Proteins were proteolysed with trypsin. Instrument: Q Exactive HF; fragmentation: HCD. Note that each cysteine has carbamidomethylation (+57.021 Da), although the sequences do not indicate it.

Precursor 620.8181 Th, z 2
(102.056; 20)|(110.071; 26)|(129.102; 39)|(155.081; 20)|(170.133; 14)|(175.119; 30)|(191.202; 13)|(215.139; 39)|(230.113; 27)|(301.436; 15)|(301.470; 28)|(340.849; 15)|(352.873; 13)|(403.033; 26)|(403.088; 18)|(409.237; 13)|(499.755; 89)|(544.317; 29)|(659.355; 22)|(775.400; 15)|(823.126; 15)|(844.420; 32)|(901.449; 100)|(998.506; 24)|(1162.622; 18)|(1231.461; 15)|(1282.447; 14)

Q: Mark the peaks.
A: imm. E = 102.056 | internal PG = 155.081 | y1 = 175.119 | a2 = 215.139 | y11++ = 499.755 | y5 = 544.317 | y6 = 659.355 | y9 = 844.420 | y10 = 901.449 | y11 = 998.506

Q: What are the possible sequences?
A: LEPGGGADAQAVR (confidence 99%)

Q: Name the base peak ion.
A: Peak m/z 901.449 -> y10: the last 10 residues (GGGADAQAVR), charge 1+.

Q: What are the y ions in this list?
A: y1, y5, y6, y9, y10 and y11.